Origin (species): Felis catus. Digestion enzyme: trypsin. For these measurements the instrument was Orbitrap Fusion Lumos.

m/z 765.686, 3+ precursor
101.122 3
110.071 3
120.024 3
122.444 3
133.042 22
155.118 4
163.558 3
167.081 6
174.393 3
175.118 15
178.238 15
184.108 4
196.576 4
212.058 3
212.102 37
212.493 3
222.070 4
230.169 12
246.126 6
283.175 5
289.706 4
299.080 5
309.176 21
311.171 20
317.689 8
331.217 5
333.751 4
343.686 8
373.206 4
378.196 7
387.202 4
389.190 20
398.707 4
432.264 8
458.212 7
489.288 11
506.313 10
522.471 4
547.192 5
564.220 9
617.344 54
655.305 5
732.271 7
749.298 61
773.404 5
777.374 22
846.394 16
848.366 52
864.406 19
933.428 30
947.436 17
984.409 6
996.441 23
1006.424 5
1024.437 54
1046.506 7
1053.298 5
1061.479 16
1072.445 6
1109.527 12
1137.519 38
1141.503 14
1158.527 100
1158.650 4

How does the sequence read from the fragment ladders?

From precursor m/z 765.686 and charge 3+, the neutral mass comes to 2294.036 Da.

y ladder, starting at 19.018 for water plus a proton, read from the C-terminus:
y1 175.118: +156.100 = R
y? 564.220: +389.102 = residues left unassigned
y? 749.298: +185.078 = perhaps A + N, or G + Q (order unknown)
y? 848.366: +99.068 = V
y? 947.436: +99.070 = V
y? 1061.479: +114.043 = N
y? 1158.527: +97.048 = P
Taking the last y ion from MH+ leaves 1136.52 = residues left unassigned

b ions in order from the N-terminus, measured from a proton (1.007):
b1 331.217: +330.210 = T with the terminal +229.16
b2 432.264: +101.047 = T
b3 489.288: +57.024 = G
b4 617.344: +128.056 = Q
b5 777.374: +160.030 = C(+57.02)
b6 864.406: +87.032 = S
b7 1024.437: +160.031 = C(+57.02)
b8 1137.519: +113.082 = L/I

So far the sequence reads [TMT6plex]-TTGQC[Carbamidomethyl]SC[Carbamidomethyl]LPNVV[185.078][389.102]R, with masses in place of the unread parts. I and L are not distinguished.

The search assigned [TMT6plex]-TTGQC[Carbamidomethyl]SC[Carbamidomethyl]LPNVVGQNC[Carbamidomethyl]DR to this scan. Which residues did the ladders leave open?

GQ weighs 185.080, for the gap of 185.078.
NC[Carbamidomethyl]D weighs 389.101, for the gap of 389.102.
Calculated mass 2294.040 Da; observed 2294.036 Da.

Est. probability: 99%
Peak assignments:
| m/z | ion |
|---|---|
| 133.042 | C(cam) immonium |
| 175.118 | y1 |
| 184.108 | internal PN-CO |
| 212.102 | internal PN |
| 230.169 | intact tag |
| 311.171 | internal PNV |
| 331.217 | b1 |
| 432.264 | b2 |
| 489.288 | b3 |
| 547.192 | y4-NH3 |
| 564.220 | y4 |
| 617.344 | b4 |
| 732.271 | y6-NH3 |
| 749.298 | y6 |
| 777.374 | b5 |
| 846.394 | b6-H2O |
| 848.366 | y7 |
| 864.406 | b6 |
| 947.436 | y8 |
| 996.441 | a7 |
| 1006.424 | b7-H2O |
| 1024.437 | b7 |
| 1061.479 | y9 |
| 1109.527 | a8 |
| 1137.519 | b8 |
| 1141.503 | y10-NH3 |
| 1158.527 | y10 |